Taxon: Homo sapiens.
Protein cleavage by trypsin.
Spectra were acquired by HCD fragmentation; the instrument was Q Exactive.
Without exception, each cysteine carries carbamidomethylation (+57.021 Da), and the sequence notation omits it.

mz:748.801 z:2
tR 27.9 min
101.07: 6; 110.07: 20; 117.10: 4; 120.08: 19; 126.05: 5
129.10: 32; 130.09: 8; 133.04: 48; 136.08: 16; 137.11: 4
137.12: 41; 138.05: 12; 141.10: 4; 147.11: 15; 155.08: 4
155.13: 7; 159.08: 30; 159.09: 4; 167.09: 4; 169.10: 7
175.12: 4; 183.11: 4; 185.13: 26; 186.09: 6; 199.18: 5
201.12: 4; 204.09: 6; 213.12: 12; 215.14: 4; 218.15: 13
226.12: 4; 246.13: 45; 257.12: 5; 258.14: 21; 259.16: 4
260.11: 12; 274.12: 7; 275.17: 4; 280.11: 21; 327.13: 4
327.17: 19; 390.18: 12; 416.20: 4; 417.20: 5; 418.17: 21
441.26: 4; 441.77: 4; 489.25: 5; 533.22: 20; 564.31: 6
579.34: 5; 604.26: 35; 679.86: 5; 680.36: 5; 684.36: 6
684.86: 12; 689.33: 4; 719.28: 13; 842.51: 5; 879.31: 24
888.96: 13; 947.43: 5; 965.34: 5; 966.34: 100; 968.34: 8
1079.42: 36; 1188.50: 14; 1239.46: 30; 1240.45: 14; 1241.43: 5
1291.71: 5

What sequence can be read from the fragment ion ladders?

Charge 2+ and m/z 748.801 put the neutral mass of the precursor at 1495.587 Da.

The y series goes from the C-terminus, and its starting value is water plus a proton (19.018):
y1 185.13: +166.11 = R(+10.01)
y? 533.22: +348.09 = a gap, left open
y? 604.26: +71.04 = A
y? 719.28: +115.02 = D
y? 879.31: +160.03 = C(+57.02)
y? 966.34: +87.03 = S
y? 1079.42: +113.08 = L/I
y? 1239.46: +160.04 = C(+57.02)
From the last y ion up to MH+: 257.13 = a gap that may be A + W, or E + K, or R + T (this step gives no order)

b fragments, read from the N-terminus, starting with one proton (1.007):
b2 159.08: +158.07 = a gap that may be A + S, or G + T (this step gives no order)
b3 258.14: +99.06 = V
b4 418.17: +160.03 = C(+57.02)

The steps fix <gap 158.07>VCLSCDA<gap 348.09>R(+10.01), where a mass stands for residues that they leave open. I and L are not distinguished.

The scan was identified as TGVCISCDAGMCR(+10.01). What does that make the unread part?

The gap of 158.07 is TG, calculated 158.069.
The gap of 348.09 is GMC(+57.02), calculated 348.093.
The peptide's calculated mass is 1495.592 Da.

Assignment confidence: 0.99
Identified fragments: 133.04 C(cam) immonium | 159.08 b(2) | 185.13 y(1) | 258.14 b(3) | 260.11 internal-AGM | 390.18 a(4) | 418.17 b(4) | 533.22 y(4) | 604.26 y(5) | 719.28 y(6) | 879.31 y(7) | 966.34 y(8) | 1079.42 y(9) | 1239.46 y(10)